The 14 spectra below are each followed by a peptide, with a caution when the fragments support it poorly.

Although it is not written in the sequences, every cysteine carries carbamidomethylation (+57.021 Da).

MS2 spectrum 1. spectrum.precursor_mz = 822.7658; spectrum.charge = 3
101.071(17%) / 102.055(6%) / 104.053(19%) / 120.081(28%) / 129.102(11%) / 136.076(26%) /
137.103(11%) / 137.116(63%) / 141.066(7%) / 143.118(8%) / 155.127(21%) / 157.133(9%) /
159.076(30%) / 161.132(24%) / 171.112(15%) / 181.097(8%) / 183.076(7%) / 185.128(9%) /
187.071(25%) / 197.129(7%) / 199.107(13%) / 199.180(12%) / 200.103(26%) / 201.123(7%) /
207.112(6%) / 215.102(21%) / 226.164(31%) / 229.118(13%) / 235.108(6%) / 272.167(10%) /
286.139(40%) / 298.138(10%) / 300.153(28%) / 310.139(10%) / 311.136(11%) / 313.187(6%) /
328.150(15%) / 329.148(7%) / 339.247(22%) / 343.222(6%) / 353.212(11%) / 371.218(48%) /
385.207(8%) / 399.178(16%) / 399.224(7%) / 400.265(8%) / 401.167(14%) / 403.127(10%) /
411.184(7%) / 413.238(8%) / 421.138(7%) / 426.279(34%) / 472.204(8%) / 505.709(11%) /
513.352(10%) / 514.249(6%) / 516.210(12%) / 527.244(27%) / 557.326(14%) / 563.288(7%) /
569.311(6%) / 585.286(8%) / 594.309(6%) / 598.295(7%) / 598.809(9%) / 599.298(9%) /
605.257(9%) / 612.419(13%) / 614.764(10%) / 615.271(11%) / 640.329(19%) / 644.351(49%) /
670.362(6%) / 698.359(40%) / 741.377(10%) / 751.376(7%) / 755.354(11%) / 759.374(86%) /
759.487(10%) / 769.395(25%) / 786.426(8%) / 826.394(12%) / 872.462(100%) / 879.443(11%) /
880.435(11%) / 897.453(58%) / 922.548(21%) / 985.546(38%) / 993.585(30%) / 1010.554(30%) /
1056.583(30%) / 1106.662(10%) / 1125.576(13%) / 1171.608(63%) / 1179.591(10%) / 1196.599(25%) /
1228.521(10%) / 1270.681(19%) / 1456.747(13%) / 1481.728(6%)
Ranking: no peptide assigned

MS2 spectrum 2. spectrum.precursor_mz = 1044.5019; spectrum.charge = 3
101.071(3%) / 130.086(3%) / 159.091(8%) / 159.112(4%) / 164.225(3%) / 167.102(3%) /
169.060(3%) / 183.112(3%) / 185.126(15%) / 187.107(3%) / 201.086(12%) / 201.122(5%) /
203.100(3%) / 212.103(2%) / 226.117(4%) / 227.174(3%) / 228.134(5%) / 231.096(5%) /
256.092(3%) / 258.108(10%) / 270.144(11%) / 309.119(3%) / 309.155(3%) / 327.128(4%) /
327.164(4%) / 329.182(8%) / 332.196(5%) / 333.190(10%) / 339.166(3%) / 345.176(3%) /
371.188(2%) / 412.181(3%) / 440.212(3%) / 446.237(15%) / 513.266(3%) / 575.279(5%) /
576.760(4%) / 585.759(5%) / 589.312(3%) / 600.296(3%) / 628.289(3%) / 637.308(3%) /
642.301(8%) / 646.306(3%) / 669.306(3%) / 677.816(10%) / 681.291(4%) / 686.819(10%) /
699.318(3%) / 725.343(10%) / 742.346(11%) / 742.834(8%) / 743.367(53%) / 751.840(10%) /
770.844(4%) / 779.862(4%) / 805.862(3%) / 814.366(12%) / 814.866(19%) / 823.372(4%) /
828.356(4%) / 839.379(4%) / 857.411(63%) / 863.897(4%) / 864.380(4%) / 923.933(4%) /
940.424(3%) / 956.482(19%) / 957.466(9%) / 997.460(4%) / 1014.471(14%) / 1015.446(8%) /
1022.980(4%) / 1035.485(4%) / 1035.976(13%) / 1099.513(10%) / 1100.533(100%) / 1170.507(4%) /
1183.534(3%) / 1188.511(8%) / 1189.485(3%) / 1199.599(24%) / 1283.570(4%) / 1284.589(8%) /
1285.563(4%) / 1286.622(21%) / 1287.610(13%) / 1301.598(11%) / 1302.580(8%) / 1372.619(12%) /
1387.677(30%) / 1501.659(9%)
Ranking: unidentified

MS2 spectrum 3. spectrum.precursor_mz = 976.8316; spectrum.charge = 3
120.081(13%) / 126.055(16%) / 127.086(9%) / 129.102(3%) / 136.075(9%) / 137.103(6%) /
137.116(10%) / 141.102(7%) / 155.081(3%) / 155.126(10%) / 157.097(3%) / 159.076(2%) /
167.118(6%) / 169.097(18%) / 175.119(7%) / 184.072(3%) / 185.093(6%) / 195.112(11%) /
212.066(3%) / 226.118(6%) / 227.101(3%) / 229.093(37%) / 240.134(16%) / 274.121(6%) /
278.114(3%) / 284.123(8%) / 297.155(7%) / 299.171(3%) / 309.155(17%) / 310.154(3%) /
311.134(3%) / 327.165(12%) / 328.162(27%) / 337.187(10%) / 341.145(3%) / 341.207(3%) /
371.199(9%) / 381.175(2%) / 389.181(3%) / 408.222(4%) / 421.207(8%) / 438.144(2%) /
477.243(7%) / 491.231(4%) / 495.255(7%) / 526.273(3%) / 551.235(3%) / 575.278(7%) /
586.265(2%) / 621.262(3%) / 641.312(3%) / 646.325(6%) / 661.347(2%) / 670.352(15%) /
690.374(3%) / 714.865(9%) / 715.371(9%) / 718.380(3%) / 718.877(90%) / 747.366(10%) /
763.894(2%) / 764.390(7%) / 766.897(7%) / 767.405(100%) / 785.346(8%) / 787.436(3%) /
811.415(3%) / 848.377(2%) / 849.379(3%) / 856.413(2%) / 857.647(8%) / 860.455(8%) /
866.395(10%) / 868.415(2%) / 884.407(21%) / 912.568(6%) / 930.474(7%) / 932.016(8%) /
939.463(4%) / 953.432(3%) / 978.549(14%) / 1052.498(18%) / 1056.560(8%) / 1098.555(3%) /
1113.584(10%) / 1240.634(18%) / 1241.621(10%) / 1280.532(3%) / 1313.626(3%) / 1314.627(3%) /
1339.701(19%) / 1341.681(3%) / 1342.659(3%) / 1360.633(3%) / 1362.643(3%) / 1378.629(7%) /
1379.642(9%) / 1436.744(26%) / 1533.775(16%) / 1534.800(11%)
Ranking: not identified

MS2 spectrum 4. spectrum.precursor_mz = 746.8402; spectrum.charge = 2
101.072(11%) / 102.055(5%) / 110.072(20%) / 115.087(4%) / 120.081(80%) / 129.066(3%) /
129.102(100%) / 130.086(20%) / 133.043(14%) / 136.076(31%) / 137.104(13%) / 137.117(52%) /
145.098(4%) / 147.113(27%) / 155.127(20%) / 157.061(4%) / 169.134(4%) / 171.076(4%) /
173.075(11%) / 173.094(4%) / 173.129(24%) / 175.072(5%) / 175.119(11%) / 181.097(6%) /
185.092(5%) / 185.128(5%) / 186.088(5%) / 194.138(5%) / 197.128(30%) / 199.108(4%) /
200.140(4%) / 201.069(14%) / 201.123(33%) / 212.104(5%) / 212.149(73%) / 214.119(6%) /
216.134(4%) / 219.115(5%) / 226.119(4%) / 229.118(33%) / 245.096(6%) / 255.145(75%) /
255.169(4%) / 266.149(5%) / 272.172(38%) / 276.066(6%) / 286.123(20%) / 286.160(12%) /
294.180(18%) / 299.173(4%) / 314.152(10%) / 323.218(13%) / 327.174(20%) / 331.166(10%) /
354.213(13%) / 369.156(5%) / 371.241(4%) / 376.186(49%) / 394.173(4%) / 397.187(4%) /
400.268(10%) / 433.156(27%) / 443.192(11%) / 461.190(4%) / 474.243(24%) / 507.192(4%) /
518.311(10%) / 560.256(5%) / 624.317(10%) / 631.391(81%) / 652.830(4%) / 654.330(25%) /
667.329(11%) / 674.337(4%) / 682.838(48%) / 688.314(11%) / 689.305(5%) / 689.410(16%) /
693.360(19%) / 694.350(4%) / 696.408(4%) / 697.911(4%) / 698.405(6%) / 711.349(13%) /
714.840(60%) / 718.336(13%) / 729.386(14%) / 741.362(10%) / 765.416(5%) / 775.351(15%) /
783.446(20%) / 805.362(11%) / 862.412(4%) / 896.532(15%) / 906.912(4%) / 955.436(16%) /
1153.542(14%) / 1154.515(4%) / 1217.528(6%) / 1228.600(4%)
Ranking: none found

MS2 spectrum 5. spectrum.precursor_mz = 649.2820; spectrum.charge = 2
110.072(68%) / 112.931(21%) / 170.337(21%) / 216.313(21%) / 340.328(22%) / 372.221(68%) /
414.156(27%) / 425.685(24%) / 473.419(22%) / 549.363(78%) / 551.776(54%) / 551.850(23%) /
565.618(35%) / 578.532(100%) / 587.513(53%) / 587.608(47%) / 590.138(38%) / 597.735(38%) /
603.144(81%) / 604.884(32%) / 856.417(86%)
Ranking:
- GCSHPGGSADGPAK	weak
Explained peaks:
* 110.072 = imm. H
* 372.221 = y4
* 856.417 = y10

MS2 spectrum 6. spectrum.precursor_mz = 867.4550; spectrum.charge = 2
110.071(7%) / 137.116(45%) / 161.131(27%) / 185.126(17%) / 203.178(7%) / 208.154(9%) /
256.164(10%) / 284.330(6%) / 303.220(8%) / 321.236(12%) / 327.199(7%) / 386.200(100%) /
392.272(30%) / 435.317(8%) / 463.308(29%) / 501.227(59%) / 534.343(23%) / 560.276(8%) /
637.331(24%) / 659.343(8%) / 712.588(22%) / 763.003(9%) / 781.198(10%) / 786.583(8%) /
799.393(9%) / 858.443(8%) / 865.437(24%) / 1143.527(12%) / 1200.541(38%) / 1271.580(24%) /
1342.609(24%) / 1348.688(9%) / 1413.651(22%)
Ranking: not identified

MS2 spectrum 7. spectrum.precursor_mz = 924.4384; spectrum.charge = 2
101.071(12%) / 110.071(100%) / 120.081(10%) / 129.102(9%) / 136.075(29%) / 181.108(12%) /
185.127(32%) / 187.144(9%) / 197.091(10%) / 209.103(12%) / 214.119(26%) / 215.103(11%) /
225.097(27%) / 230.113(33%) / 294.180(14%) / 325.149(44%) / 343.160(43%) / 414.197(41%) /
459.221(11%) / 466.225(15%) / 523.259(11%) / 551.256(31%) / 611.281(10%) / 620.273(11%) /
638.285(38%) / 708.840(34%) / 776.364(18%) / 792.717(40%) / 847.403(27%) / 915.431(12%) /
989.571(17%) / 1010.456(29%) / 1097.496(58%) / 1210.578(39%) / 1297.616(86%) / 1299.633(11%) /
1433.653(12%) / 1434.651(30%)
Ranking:
- QTPHSEVSINFGPCFK	weak
Explained peaks:
* 101.071 = a1
* 110.071 = imm. H
* 120.081 = imm. F
* 129.102 = y1-H2O
* 230.113 = b2
* 294.180 = y2
* 523.259 = a5
* 551.256 = b5
* 915.431 = p-H2O++
* 1297.616 = b12

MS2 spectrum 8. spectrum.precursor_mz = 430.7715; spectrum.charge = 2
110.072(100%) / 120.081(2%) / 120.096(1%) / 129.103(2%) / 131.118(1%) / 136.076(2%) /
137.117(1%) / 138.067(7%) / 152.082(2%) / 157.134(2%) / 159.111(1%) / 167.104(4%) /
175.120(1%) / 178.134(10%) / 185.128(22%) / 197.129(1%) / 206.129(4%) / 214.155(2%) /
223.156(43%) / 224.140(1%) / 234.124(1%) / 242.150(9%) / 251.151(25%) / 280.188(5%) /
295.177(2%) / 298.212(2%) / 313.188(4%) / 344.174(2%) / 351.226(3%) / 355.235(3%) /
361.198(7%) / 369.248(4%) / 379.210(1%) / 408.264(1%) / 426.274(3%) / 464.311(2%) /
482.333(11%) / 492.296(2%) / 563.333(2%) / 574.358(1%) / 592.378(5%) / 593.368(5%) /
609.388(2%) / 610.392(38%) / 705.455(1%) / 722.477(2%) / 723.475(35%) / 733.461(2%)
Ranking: none found

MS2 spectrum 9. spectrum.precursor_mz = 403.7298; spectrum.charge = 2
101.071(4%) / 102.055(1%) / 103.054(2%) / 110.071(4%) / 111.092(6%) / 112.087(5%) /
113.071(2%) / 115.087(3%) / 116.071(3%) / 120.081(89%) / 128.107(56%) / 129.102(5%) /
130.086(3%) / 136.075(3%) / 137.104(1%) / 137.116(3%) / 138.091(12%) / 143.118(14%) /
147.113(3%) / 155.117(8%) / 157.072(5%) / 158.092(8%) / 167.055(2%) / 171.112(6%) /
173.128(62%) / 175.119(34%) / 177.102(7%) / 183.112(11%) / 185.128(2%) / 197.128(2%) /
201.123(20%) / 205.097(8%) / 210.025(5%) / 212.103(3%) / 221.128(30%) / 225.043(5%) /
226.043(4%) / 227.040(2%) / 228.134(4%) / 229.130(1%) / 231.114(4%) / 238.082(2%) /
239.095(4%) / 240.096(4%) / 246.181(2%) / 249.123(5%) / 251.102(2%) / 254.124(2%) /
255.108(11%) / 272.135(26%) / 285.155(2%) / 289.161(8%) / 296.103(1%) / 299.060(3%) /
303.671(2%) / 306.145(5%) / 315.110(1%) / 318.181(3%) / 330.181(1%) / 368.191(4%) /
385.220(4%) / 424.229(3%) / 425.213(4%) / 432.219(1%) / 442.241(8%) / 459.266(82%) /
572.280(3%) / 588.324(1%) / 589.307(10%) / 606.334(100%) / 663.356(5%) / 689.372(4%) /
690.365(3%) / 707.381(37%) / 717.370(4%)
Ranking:
- VTFGLNR	strong
Explained peaks:
* 112.087 = imm. R-NH3
* 120.081 = imm. F
* 143.118 = int(GL-CO)
* 158.092 = y1-NH3
* 171.112 = int(GL)
* 173.128 = a2
* 175.119 = y1
* 177.102 = int(FG-CO)
* 183.112 = b2-H2O
* 201.123 = b2
* 205.097 = int(FG)
* 221.128 = int(TF-CO)
* 228.134 = int(LN)
* 231.114 = int(TF-H2O)
* 249.123 = int(TF)
* 272.135 = y2-NH3
* 285.155 = int(GLN)
* 289.161 = y2
* 303.671 = y5++
* 306.145 = int(TFG)
* 318.181 = int(FGL)
* 330.181 = b3-H2O
* 385.220 = y3-NH3
* 442.241 = y4-NH3
* 459.266 = y4
* 589.307 = y5-NH3
* 606.334 = y5
* 689.372 = y6-H2O
* 707.381 = y6

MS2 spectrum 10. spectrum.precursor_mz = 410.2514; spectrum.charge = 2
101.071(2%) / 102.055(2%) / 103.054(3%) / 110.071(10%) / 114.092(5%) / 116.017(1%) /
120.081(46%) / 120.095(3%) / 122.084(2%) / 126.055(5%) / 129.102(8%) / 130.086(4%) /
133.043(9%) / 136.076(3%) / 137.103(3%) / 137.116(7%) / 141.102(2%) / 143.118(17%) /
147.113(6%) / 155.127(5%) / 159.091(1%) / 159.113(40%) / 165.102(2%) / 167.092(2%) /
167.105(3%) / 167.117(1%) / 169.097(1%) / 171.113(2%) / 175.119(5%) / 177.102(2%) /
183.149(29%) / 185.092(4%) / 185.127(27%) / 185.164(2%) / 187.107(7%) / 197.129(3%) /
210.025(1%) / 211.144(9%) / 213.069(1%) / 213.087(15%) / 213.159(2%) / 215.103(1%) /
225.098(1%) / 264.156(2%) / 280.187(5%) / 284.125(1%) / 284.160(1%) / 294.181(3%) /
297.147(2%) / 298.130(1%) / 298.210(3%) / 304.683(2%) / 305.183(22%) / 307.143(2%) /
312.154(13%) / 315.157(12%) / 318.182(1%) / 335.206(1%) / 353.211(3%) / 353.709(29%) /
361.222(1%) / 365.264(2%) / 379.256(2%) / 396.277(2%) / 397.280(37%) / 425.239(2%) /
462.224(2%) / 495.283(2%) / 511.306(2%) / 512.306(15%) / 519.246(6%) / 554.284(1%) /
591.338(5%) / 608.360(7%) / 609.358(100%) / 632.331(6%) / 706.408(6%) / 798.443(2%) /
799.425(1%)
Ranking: unassigned

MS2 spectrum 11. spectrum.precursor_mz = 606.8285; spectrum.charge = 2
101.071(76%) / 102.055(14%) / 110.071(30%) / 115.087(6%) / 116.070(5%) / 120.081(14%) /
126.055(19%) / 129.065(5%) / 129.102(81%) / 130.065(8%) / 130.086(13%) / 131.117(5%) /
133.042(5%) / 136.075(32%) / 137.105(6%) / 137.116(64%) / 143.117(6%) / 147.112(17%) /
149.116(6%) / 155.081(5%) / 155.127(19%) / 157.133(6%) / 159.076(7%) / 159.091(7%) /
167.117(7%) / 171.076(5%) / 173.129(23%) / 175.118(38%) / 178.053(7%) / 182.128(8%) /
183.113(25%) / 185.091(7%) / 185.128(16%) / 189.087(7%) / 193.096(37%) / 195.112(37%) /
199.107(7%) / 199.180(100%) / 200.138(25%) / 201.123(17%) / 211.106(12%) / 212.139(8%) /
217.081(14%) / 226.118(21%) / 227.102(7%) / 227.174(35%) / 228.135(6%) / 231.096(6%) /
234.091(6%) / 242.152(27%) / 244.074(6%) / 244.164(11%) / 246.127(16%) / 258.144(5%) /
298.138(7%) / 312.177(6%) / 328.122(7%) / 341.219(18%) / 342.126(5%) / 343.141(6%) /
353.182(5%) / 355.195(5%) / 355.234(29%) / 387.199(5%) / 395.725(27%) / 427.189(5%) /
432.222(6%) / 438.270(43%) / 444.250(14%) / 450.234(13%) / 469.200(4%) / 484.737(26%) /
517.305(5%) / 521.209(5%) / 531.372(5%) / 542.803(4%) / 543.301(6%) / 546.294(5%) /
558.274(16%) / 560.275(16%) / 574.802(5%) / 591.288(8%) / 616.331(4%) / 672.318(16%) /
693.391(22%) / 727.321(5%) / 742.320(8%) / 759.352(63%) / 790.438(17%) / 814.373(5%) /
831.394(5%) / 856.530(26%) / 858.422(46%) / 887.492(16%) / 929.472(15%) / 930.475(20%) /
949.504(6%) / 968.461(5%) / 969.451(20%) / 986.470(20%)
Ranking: unassigned

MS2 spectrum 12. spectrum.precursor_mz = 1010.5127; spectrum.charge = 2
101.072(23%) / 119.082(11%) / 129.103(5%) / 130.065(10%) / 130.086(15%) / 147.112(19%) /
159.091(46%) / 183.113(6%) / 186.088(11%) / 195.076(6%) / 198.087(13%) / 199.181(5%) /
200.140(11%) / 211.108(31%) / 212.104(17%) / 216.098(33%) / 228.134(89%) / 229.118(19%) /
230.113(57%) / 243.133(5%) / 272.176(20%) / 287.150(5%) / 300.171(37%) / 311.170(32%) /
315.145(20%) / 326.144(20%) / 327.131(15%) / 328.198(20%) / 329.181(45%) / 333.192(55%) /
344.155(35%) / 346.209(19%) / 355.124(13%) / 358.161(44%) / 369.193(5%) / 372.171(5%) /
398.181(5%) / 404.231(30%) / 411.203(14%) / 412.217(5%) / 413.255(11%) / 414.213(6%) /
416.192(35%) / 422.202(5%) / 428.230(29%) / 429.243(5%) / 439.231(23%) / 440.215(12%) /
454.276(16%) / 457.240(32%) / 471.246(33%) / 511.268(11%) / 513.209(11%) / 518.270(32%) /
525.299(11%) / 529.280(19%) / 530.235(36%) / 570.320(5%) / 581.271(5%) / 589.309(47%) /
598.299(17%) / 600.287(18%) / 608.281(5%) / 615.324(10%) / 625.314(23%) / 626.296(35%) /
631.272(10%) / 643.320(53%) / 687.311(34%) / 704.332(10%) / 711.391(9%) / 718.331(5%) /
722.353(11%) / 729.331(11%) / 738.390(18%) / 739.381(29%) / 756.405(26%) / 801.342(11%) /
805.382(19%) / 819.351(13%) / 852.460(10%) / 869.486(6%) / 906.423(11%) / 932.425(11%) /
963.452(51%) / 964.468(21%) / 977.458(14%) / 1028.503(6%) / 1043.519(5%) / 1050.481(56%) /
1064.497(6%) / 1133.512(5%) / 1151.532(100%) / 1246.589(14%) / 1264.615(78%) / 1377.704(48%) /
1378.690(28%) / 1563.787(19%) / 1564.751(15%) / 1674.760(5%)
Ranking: none found

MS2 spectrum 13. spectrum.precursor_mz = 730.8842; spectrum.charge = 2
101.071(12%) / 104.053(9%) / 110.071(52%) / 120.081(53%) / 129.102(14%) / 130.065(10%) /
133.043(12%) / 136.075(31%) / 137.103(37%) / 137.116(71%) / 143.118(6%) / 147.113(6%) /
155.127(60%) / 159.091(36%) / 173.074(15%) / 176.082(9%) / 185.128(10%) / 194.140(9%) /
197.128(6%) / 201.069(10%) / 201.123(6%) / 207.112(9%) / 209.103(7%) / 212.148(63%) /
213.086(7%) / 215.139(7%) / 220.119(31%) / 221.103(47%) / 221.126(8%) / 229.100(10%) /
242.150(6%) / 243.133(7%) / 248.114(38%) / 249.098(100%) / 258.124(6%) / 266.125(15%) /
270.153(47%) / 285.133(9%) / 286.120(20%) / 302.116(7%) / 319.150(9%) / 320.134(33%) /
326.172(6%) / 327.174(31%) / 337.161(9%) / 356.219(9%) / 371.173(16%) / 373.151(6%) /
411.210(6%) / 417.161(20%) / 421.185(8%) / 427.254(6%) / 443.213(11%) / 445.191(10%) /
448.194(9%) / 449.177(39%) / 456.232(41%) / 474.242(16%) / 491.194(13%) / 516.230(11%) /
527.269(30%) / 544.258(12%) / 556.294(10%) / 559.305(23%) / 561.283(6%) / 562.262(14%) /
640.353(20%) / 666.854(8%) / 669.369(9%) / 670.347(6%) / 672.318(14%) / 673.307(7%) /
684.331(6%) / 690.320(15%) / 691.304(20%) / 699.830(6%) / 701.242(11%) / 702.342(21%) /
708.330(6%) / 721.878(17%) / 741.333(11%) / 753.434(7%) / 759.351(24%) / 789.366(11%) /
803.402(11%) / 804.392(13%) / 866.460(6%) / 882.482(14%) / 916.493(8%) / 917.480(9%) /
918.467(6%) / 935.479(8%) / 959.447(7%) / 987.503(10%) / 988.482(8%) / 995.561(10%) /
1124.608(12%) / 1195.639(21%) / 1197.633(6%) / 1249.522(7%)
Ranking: not identified

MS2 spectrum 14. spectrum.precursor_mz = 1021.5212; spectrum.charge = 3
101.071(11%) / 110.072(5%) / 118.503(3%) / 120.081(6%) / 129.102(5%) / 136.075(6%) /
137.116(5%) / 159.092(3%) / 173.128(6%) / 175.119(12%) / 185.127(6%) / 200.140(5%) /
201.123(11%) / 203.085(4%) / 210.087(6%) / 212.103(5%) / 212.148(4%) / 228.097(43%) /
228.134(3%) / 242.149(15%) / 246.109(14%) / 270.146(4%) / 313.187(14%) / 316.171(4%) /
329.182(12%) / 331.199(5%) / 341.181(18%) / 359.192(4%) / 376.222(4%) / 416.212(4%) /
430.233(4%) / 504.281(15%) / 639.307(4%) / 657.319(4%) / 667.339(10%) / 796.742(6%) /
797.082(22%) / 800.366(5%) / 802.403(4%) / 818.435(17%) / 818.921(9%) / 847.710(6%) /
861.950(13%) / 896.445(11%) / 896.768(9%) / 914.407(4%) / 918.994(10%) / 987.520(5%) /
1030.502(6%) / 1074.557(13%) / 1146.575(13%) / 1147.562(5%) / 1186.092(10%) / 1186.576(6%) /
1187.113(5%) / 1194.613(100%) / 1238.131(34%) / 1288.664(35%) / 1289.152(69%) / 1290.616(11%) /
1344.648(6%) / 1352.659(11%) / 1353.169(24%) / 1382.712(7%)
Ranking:
- ASSLQTSPGSSSHLSPRPPLGSSLSPWWR	strong
Explained peaks:
* 101.071 = imm. Q
* 110.072 = imm. H
* 159.092 = imm. W
* 173.128 = int(SL-CO)
* 175.119 = y1
* 201.123 = int(SL)
* 228.097 = b3-H2O
* 242.149 = int(LQ)
* 246.109 = b3
* 329.182 = int(SLQ)
* 331.199 = a4
* 341.181 = b4-H2O
* 359.192 = b4
* 416.212 = int(SSLQ)
* 430.233 = int(SLQT)
* 657.319 = b7-H2O
* 818.435 = y14++
* 861.950 = y15++
* 1186.092 = y22-NH3++
* 1194.613 = y22++
* 1238.131 = y23++
* 1288.664 = y24++
* 1352.659 = y25++
* 1353.169 = y25++ iso1
* 1382.712 = y12

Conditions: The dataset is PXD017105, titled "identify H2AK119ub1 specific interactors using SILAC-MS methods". The sample originates from Homo sapiens. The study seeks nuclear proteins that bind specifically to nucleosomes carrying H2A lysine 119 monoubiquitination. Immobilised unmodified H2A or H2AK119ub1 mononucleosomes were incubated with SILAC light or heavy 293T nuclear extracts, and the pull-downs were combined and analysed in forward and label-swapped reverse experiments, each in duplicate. Proteins were proteolysed with trypsin. Acquired on Q Exactive with HCD.